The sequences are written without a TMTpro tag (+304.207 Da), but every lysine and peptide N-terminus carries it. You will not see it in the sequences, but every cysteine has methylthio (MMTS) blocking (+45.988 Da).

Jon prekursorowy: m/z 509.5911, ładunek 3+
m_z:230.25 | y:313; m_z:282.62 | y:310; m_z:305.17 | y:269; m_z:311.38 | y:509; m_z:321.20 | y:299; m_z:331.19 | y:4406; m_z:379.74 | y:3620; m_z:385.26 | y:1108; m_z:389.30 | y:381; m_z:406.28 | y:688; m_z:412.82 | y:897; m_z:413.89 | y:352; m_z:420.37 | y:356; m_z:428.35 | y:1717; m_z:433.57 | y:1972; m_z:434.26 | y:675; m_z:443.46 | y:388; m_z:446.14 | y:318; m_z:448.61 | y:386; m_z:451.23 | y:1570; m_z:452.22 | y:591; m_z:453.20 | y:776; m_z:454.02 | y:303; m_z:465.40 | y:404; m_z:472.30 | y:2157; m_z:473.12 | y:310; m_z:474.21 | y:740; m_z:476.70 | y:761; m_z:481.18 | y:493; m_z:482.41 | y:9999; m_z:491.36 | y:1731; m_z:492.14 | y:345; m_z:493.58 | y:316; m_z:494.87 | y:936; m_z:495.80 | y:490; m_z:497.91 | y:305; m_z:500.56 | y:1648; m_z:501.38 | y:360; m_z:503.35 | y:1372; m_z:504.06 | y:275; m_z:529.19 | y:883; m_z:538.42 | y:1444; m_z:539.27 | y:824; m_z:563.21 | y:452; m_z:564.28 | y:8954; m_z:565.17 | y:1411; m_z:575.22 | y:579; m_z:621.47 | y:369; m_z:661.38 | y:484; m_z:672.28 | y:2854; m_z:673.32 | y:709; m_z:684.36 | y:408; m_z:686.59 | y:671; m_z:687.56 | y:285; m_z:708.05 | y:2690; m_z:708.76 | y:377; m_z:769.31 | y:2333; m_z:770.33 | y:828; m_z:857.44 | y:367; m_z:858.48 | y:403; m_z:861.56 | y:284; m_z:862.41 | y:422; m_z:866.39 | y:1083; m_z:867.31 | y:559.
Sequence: QMPPPPPCPGR
Probability correct: 99%
Lower-ranked matches: none
Calculated monoisotopic mass: 1525.7528 Da | Backbone bonds with an ion: 5 of 10 | Order taken from the database: Q1-M2, P7-R11
Peak assignments:
  331.19 b3 2+
  379.74 b4 2+
  385.26 y7 2+
  428.35 b5 2+
  433.57 y8 2+
  476.70 b6 2+
  482.41 y9 2+
  564.28 b2
  565.17 b2 13C
  575.22 y5
  661.38 b3
  672.28 y6
  673.32 y6 13C
  769.31 y7
  770.33 y7 13C
  866.39 y8
  867.31 y8 13C

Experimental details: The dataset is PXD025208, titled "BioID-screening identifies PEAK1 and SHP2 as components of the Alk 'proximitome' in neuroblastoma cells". Sample from Homo sapiens. Conditions of this sample: strain: neuroblastoma cell line expressing inducible ALK-BirA*; material: cells; extract: streptavidin pull-down of biotinylated proteins. Proteolytic enzyme: trypsin. Tandem mass spectra were obtained on Orbitrap Fusion Lumos by means of CID fragmentation. Fragment masses are of low resolution, good to about 0.5 m/z.